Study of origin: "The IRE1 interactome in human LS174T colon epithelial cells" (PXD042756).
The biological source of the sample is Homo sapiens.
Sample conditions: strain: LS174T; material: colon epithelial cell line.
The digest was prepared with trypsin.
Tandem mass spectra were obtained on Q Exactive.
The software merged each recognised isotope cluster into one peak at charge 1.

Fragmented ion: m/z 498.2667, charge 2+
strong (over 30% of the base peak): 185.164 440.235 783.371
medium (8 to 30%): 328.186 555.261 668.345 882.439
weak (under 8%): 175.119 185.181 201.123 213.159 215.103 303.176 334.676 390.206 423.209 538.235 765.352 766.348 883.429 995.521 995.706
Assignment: LVDLDHQR
Conf.: 99%
Other candidates: nothing close
Modifications: none; Molecular formula: C42H70N14O14; Monoisotopic mass: 994.5196 Da; Precursor error: -0.7 ppm; Share of listed intensity explained: 96%; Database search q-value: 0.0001; Protein's organism: Homo sapiens; Peptide ends: one end was not made by the enzyme
Fragment annotation: y1 at 175.119 | y2 at 303.176 | y3 at 440.235 | y4 at 555.261 | y5 at 668.345 | y5++ at 334.676 | y6 at 783.371 | y7 at 882.439 | b2 at 213.159 | b3 at 328.186 | y3-NH3 at 423.209 | y4-NH3 at 538.235 | y6-NH3 at 766.348 | a2 at 185.164 | precursor at 995.521 | int. VD at 215.103